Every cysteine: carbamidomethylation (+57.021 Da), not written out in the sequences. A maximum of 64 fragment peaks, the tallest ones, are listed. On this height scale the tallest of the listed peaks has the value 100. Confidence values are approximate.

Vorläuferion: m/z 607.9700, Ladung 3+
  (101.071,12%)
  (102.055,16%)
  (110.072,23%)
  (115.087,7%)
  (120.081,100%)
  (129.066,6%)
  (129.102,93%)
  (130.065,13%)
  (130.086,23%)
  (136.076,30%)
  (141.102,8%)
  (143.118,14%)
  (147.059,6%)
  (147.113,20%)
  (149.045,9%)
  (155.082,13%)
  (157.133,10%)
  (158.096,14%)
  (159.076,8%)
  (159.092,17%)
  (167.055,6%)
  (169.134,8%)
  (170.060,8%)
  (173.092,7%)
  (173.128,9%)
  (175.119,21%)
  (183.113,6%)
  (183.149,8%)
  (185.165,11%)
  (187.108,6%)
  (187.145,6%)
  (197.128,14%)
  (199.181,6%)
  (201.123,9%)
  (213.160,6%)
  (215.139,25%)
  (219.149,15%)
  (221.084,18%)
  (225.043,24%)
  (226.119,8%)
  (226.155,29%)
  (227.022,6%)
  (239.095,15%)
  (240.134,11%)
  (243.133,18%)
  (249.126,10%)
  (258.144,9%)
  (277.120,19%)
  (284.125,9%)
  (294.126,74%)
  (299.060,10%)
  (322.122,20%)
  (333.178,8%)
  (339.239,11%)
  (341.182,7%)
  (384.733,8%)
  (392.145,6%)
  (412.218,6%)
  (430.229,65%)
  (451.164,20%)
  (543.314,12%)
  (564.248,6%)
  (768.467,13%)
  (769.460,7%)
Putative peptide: [Carbamyl]-MFEIVFEDPKIPGEK
How sure: 0.90
Modifications: carbamylation on the N-terminus
Molecular formula: C84H128N18O25S
Calculated monoisotopic mass: 1820.9019 Da
Error: -7.5 ppm
Organism: Homo sapiens
Explained peaks: 102.06 immonium E, 120.08 immonium F, 129.10 y1-H2O+, 130.09 y1-NH3+, 147.06 a1+, 147.11 y1+, 258.14 y2-H2O+, 284.13 int PGE, 294.13 a2+, 322.12 b2+, 333.18 y3+, 339.24 int PKI, 341.18 int DPK, 384.73 y7++, 392.15 int FED, 412.22 y4-H2O+, 430.23 y4+, 451.16 b3+, 543.31 y5+, 564.25 b4+, 768.47 y7+

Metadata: Species: Homo sapiens. Experimental condition: strain: HUVEC (primary human umbilical vein endothelial cells); material: endothelial cells; extract: cytoplasmic protein fraction; treatment: untreated control; method: Q Exactive, data-dependent acquisition, label-free. The proteins underwent trypsin digestion. Note that fragmentation was by HCD.